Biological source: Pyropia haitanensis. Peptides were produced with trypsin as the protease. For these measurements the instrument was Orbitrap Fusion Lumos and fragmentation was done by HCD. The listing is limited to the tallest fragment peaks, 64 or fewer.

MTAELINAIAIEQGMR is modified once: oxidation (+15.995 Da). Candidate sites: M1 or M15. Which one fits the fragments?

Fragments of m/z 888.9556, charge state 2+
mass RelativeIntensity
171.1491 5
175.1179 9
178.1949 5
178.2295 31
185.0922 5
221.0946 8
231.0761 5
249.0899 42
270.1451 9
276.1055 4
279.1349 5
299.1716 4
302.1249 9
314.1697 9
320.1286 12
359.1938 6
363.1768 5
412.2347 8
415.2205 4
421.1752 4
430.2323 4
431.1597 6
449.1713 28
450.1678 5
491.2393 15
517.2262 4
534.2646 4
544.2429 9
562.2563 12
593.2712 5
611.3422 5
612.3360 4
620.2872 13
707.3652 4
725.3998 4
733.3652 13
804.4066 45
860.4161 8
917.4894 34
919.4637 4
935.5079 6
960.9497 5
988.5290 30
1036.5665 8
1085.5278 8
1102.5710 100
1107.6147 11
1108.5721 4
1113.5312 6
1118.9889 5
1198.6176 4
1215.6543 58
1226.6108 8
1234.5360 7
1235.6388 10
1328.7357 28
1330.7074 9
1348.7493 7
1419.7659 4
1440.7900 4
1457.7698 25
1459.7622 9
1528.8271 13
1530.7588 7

Looking at y7 at 804.4066, y10 at 1102.5710 and y11 at 1215.6543, the match is with M1, not with M15. site: M1 | peptide: M[Oxidation]TAELINAIAIEQGMR.

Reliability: 0.99
Marked peaks:
m/z 175.1179: y1
m/z 185.0922: b2-CH4SO
m/z 221.0946: a2
m/z 231.0761: b2-H2O
m/z 249.0899: b2
m/z 299.1716: int(INA)
m/z 314.1697: int(AEL)
m/z 320.1286: b3
m/z 363.1768: y3
m/z 415.2205: int(TAEL)
m/z 421.1752: a4
m/z 431.1597: b4-H2O
m/z 449.1713: b4
m/z 491.2393: y4
m/z 534.2646: a5
m/z 544.2429: b5-H2O
m/z 562.2563: b5
m/z 611.3422: b6-CH4SO
m/z 620.2872: y5
m/z 733.3652: y6
m/z 804.4066: y7
m/z 860.4161: b8
m/z 917.4894: y8
m/z 988.5290: y9
m/z 1085.5278: y10-NH3
m/z 1102.5710: y10
m/z 1198.6176: y11-NH3
m/z 1215.6543: y11
m/z 1328.7357: y12
m/z 1457.7698: y13
m/z 1528.8271: y14